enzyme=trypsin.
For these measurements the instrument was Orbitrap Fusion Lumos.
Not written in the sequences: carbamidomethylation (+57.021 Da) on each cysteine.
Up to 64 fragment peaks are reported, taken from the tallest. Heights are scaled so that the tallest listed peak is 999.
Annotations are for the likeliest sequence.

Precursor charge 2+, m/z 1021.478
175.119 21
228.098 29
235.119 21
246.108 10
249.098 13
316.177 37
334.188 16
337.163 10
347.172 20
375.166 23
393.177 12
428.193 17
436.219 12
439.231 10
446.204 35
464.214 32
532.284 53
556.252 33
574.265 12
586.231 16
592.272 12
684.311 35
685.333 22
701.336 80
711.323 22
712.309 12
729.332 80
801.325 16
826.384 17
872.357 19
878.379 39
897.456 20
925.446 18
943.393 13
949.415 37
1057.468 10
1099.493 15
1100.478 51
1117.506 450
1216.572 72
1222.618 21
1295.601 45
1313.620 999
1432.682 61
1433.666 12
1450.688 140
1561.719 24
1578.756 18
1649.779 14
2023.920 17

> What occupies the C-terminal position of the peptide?
Arginine, R.

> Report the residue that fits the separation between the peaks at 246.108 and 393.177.
Gap 147.069: phenylalanine (F), residue mass 147.068.

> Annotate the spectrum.
1313.620 (y13), 1117.506 (y11), 1450.688 (y14), 701.336 (a7), 729.332 (b7), 1216.572 (y12), 1432.682 (y14-H2O), 532.284 (y5), 1100.478 (y11-NH3), 878.379 (y8), 949.415 (y9), 446.204 (b5-H2O), 464.214 (b5), 228.098 (b3-H2O), 1561.719 (y15-NH3), 375.166 (b4-H2O), 711.323 (b7-H2O), 235.119 (internal-HP), 175.119 (y1), 897.456 (a9), 347.172 (internal-FAQ), 925.446 (b9), 1578.756 (y15), 826.384 (b8), 334.188 (internal-HPV), 586.231 (internal-PAAGCE), 1099.493 (y11-H2O), 1649.779 (y16), 712.309 (b7-NH3), 436.219 (a5), 393.177 (b4), 574.265 (b6-H2O), 1433.666 (y14-NH3), 592.272 (b6), 337.163 (internal-AQH), 246.108 (b3)

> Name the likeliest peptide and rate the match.
GSTFAQHPVPAAGCESQAAR (0.99)

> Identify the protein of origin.
Radial spoke head protein 3 homolog (g.36743, A0A1B6GCM0, Cuerna arida), residues 72 to 91.

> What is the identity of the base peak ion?
mz=1313.620; ion=y13; description=the last 13 residues (PVPAAGCESQAAR), charge 1+